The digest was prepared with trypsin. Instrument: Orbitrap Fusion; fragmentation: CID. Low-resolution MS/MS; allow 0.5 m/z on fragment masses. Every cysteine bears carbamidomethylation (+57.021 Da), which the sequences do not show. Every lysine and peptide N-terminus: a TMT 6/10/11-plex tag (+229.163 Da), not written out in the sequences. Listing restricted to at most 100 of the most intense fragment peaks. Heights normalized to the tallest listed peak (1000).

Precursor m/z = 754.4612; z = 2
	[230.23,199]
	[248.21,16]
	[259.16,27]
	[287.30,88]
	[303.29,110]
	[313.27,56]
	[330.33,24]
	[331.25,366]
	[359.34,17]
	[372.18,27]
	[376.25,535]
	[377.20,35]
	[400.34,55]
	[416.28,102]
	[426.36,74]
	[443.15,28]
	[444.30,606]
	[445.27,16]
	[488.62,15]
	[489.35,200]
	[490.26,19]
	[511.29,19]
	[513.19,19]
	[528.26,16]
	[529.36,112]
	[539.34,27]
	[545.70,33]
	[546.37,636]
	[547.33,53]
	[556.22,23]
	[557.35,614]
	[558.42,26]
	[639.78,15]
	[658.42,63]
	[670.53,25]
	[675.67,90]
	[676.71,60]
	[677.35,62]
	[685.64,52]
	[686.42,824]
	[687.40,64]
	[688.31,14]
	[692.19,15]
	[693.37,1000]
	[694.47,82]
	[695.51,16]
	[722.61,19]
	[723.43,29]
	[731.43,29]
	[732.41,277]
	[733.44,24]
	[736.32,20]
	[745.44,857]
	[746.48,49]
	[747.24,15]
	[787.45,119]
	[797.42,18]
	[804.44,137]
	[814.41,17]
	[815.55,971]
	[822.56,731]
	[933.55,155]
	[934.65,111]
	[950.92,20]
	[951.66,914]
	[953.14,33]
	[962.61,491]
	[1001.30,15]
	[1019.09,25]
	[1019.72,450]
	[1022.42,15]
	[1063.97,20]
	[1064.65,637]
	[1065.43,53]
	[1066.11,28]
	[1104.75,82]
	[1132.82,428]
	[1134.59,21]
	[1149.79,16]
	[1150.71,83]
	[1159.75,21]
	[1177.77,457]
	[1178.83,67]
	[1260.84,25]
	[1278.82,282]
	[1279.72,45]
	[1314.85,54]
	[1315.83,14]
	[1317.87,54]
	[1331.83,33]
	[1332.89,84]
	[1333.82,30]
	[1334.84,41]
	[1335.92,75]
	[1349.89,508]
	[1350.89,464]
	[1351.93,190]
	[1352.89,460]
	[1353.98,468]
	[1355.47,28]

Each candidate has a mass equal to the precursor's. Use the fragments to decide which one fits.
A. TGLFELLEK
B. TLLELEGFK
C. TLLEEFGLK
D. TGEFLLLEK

C, sequence TLLEEFGLK.

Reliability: confident, 99%
Fragment matches:
303.29 → a1
331.25 → b1
376.25 → y1
377.20 → y1 isotope
416.28 → a2
426.36 → b2-H2O
444.30 → b2
445.27 → b2 isotope
489.35 → y2
490.26 → y2 isotope
529.36 → a3 or y3-NH3
539.34 → b3-H2O
546.37 → y3
547.33 → y3 isotope
557.35 → b3
558.42 → b3 isotope
658.42 → a4
686.42 → b4
687.40 → b4 isotope
693.37 → y4
694.47 → y4 isotope
745.44 → prec-H2O^2
787.45 → a5
804.44 → y5-H2O
815.55 → b5
822.56 → y5
933.55 → y6-H2O
934.65 → y6-H2O isotope
951.66 → y6
962.61 → b6
1019.72 → b7
1064.65 → y7
1104.75 → a8
1132.82 → b8
1159.75 → y8-H2O
1177.77 → y8
1178.83 → y8 isotope